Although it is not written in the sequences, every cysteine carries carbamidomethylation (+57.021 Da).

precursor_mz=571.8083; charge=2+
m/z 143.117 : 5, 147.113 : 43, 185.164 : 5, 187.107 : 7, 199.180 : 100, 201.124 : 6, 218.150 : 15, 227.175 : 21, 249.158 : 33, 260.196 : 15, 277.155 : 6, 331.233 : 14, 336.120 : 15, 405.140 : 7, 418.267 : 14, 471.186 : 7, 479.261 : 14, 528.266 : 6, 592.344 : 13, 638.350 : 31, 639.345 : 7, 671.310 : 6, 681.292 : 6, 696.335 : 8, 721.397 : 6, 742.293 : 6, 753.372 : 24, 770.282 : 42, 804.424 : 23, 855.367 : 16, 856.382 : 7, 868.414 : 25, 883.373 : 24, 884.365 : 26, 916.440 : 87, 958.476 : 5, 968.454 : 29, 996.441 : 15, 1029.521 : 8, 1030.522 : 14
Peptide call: IIYDGYSIAK
Posterior probability: 99%
Lower-ranked matches: none in contention
Modifications: none
Backbone bonds with an ion: 8 of 9
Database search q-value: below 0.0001
Neutral mass: 1141.602 Da
Residues whose order the peaks leave open: G5-Y6
Assigned peaks: y1 = 147.113; a2 = 199.180; y2-NH3 = 201.124; y2 = 218.150; b2 = 227.175; IY-CO internal = 249.158; IY internal = 277.155; y3 = 331.233; YDG internal = 336.120; y4 = 418.267; y6 = 638.350; y7 = 753.372; y8 = 916.440; y9 = 1029.521

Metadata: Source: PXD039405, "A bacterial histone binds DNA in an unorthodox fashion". The sample: organism: Bdellovibrio bacteriovorus; material: cells; extract: whole cell extract; method: Q Exactive, HCD, 120 min gradient. Proteolysis: trypsin. For these spectra the fragmentation method was HCD.